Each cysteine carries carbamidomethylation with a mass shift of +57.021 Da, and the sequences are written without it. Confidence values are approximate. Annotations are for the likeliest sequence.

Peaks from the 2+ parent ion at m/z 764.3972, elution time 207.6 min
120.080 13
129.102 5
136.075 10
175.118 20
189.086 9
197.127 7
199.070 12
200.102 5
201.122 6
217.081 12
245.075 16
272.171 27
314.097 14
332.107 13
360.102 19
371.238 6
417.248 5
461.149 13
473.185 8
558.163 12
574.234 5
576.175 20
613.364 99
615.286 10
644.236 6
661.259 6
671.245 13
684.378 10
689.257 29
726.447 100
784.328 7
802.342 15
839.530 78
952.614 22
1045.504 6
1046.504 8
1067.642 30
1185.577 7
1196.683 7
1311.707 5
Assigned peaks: 175.118 is y_1 +R, 417.248 is y_3 +LE, 613.364 is y_5 +PV, 726.447 is y_6 +L, 839.530 is y_7 +I, 952.614 is y_8 +L, 1067.642 is y_9 +D, 1196.683 is y_10 +E, 1311.707 is y_11 +D, 217.081 is b_2 +DT, 332.107 is b_3 +D, 461.149 is b_4 +E, 576.175 is b_5 +D, 689.257 is b_6 +L, 802.342 is b_7 +I, 199.070 is b_2-H2O, 314.097 is b_3-H2O, 558.163 is b_5-H2O, 671.245 is b_6-H2O, 784.328 is b_7-H2O, 189.086 is a_2, 661.259 is a_6, 197.127 is PV internal, 245.075 is DE internal, 360.102 is DED internal, 473.185 is DEDL internal
Ranking:
* DTDEDLILPVLER 0.99
Elemental formula: C66H110N16O25
Monoisotopic mass: 1526.7828 Da
Error: -1.9 ppm
Share of listed intensity explained: 82%
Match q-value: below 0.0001
Order not shown by the fragments: D1-T2, P9-V10, L11-E12

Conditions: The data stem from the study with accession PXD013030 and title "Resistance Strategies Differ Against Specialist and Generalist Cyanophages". Sample details: organism: Synechococcus; treatment: cyanophage infection. The enzyme used for digestion was trypsin. Precursors were fragmented using HCD; instrument: Q Exactive.